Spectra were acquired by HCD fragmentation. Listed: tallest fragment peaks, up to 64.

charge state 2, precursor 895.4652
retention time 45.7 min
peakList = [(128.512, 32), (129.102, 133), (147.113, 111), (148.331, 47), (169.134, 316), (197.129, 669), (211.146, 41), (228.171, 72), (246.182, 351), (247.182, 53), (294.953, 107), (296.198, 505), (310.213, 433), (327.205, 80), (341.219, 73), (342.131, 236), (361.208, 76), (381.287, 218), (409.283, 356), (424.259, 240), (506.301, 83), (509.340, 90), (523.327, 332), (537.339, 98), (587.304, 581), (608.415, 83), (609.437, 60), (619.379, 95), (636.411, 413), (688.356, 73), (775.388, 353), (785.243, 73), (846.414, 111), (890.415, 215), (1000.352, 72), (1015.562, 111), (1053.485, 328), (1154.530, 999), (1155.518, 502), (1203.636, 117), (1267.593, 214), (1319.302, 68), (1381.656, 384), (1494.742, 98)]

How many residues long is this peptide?
It has 16 residues.

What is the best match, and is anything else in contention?
VPVINITYDSTPEDVK
Estimated confidence: almost certain, 99%

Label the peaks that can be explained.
[(129.102, "y1-H2O"), (147.113, "y1"), (169.134, "a2"), (197.129, "b2"), (228.171, "y2-H2O"), (246.182, "y2"), (296.198, "b3"), (310.213, "int(PVI)"), (327.205, "int(VIN)"), (341.219, "int(INI)"), (342.131, "int(PED)"), (361.208, "y3"), (381.287, "a4"), (409.283, "b4"), (424.259, "int(PVIN)"), (506.301, "b5-NH3"), (523.327, "b5"), (537.339, "int(PVINI)"), (587.304, "y5"), (608.415, "a6"), (619.379, "b6-NH3"), (636.411, "b6"), (688.356, "y6"), (775.388, "y7"), (890.415, "y8"), (1015.562, "b9"), (1053.485, "y9"), (1154.530, "y10"), (1203.636, "b11"), (1267.593, "y11"), (1381.656, "y12"), (1494.742, "y13")]

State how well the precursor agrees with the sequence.
Expected m/z 895.4645; deviation +0.7 ppm.